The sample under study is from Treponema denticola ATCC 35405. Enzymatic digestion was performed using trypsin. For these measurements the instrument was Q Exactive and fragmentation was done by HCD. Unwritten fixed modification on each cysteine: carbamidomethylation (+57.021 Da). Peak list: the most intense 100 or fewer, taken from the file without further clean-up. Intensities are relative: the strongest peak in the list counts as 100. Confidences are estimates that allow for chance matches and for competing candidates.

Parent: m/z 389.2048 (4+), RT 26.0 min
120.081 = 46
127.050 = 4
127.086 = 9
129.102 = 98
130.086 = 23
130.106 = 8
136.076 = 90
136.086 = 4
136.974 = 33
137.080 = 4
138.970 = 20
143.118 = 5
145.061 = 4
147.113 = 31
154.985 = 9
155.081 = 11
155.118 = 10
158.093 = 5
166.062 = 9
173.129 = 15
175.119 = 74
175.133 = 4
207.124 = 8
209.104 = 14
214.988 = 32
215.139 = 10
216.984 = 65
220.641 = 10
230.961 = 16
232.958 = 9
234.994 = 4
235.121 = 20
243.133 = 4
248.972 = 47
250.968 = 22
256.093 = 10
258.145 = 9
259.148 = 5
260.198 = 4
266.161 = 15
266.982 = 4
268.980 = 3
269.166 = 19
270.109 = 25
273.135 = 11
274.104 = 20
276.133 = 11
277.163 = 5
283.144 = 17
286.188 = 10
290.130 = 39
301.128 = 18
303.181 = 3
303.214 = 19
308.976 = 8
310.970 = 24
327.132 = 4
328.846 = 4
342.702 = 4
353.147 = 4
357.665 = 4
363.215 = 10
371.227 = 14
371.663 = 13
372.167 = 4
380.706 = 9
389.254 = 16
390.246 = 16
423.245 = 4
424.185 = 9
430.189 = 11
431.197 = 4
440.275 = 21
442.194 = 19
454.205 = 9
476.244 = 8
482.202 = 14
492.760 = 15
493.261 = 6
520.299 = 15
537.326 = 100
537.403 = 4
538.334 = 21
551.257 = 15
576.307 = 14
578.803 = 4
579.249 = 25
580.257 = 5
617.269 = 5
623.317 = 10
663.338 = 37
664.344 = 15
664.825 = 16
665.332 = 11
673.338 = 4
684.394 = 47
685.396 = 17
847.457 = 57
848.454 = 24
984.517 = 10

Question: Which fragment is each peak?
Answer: 175.119 -> y1; 303.214 -> y2; 440.275 -> y3; 220.641 -> y3 2+; 537.326 -> y4; 269.166 -> y4 2+; 684.394 -> y5; 342.702 -> y5 2+; 847.457 -> y6; 984.517 -> y7; 492.760 -> y7 2+; 328.846 -> y7 3+; 578.803 -> y9 2+; 664.825 -> y11 2+; 158.093 -> y1-NH3; 286.188 -> y2-NH3; 423.245 -> y3-NH3; 520.299 -> y4-NH3; 256.093 -> int. GDT-H2O; 270.109 -> int. PGD; 274.104 -> int. GDT; 363.215 -> int. PHK; 372.167 -> int. AHY; 442.194 -> int. PGDTA; 579.249 -> int. PGDTAH; 120.081 -> imm(F); 136.076 -> imm(Y); 137.080 -> imm(Y) iso1; 493.261 -> y7 2+ iso1; 538.334 -> y4 iso1; 580.257 -> int. PGDTAH iso1; 665.332 -> y11 2+ iso1; 685.396 -> y5 iso1; 848.454 -> y6 iso1

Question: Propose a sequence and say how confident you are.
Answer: KPGDTAHYFPHKR (prob. 99%)

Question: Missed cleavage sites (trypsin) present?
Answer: The count is 1, after K12.